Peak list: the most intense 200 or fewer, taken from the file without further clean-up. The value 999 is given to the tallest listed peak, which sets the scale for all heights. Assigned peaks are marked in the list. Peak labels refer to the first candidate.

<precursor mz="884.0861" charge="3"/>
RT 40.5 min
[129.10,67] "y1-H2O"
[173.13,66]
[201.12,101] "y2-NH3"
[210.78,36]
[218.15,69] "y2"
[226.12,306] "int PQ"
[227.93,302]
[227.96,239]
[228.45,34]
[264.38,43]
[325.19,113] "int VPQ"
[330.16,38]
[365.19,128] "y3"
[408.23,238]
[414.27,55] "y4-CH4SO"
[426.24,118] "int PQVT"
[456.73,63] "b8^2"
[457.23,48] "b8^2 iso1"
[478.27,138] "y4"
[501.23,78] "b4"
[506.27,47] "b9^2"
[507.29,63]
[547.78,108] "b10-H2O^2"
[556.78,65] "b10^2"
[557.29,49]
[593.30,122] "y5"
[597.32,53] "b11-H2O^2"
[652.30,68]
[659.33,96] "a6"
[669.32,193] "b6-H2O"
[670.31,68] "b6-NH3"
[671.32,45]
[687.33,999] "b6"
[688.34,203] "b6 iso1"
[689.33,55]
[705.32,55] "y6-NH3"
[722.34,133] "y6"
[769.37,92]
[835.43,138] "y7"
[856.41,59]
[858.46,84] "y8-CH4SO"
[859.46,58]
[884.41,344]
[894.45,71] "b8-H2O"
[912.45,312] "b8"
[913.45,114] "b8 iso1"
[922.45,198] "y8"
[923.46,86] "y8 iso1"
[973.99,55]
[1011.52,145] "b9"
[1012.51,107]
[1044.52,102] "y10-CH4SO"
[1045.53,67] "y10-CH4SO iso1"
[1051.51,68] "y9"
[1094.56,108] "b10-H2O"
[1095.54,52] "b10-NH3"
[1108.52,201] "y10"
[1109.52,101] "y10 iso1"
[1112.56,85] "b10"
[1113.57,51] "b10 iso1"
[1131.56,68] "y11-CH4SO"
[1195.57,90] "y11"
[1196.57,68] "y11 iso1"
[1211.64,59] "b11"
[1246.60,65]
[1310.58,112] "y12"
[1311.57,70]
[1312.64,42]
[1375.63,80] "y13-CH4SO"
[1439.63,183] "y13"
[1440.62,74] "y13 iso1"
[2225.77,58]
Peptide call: KQEDSVPQVTVEDSGESLEDLM(ox)AK (near certain)
PTMs: oxidation on M22
Calculated monoisotopic mass: 2649.2327 Da
Mass error: +1.4 ppm
Cleavages seen: 17 of 23
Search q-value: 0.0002
Protein: Ubiquitin-like modifier-activating enzyme 5 (Uba5, G5BKR3)
Location: 377-400
Observed mass: 2649.236 Da

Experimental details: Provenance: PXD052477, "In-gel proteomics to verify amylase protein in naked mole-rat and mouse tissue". Species listed for the study: Mus musculus and Heterocephalus glaber. Proteolytic enzyme: trypsin. Fragmentation was carried out by HCD, with Orbitrap Exploris 480 as the instrument.